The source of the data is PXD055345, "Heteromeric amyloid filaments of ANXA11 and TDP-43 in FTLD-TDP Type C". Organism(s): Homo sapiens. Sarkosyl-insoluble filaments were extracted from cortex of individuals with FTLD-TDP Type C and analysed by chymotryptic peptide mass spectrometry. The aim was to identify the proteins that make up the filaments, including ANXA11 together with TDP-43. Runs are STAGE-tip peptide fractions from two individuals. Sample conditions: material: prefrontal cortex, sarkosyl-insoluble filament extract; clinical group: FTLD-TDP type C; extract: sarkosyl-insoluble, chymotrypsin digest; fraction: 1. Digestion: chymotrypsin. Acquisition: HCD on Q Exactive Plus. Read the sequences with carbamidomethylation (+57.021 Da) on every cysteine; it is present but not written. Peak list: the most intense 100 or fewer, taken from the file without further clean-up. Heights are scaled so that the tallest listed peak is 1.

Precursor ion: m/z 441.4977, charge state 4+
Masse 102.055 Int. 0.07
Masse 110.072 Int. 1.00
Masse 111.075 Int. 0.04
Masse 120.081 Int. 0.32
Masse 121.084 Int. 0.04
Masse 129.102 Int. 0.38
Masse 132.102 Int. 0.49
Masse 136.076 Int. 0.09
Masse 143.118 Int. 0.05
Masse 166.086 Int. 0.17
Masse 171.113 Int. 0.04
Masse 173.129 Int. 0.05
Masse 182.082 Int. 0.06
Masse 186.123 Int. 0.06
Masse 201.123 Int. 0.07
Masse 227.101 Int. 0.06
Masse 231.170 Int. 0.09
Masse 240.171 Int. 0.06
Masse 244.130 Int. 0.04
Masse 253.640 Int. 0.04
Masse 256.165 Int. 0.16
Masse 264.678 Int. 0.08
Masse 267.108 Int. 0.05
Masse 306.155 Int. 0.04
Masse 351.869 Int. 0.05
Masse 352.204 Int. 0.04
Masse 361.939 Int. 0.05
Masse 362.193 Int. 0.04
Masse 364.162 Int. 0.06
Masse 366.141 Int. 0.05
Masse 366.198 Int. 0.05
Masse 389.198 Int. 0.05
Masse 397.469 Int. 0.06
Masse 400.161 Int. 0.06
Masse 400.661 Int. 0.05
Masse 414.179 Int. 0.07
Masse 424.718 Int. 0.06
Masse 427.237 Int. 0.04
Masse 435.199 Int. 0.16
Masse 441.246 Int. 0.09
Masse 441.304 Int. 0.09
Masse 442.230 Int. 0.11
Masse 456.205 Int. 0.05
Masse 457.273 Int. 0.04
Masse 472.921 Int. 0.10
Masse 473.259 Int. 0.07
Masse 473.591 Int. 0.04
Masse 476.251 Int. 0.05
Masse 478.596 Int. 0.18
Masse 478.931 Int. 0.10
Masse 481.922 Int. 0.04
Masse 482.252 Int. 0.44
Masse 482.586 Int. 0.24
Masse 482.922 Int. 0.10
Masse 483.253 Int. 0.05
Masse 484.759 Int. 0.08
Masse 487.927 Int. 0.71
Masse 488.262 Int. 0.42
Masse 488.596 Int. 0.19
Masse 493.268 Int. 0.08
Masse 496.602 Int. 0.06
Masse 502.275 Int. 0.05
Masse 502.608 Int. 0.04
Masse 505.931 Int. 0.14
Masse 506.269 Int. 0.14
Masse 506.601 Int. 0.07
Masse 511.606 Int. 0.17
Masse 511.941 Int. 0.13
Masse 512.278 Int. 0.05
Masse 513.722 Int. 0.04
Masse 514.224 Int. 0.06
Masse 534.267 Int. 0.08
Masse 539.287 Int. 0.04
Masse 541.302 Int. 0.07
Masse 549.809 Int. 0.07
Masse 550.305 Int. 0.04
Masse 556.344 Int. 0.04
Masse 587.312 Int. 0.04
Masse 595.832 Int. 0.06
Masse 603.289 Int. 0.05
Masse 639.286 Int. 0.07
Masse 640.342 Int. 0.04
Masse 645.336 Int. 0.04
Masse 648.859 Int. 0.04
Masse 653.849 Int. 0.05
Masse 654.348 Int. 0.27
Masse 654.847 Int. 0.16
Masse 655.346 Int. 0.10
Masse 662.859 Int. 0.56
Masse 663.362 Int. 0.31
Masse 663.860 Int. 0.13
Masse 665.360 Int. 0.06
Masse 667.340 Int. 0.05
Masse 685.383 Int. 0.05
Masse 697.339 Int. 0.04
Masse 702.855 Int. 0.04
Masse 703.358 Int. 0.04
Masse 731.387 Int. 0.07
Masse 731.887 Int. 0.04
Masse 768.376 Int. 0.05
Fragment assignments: 132.102 y1 +L | 231.170 y2 +V | 665.360 y6 | 653.849 y12(2+) | 129.102 b2(2+) +KK | 457.273 b4 +AE | 556.344 b5 +V | 685.383 b6 +E | 493.268 b9(2+) +GKD | 549.809 b10(2+) +L | 662.859 b12(2+) +PE | 731.387 b13(2+) +H | 487.927 b13(3+) | 511.606 b14(3+) +A | 645.336 y12-17(2+) | 240.171 b2-17 | 427.237 b8-17(2+) | 484.759 b9-17(2+) | 541.302 b10-17(2+) | 654.348 b12-17(2+) | 143.118 int. AV-28 | 171.113 int. AV | 186.123 int. GK | 227.101 int. PE | 244.130 int. KD | 267.108 int. EH | 364.162 int. PEH | 435.199 int. PEHA | 534.267 int. PEHAV | 102.055 E immonium | 110.072 H immonium | 111.075 H immonium M+1 | 488.262 b13(3+) M+1 | 488.596 b13(3+) M+2 | 511.941 b14(3+) M+1 | 512.278 b14(3+) M+2 | 654.847 b12-17(2+) M+1 | 655.346 b12-17(2+) M+2 | 663.362 b12(2+) M+1 | 663.860 b12(2+) M+2 | 731.887 b13(2+) M+1
Putative peptide: KKAEVEGKDLPEHAVL (99%)
Theoretical neutral mass: 1761.9625 Da
Precursor mass error: -0.5 ppm
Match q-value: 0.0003
Observed mass: 1761.962 Da
Stretches of unproven order: A3-E4, G7-D9, P11-E12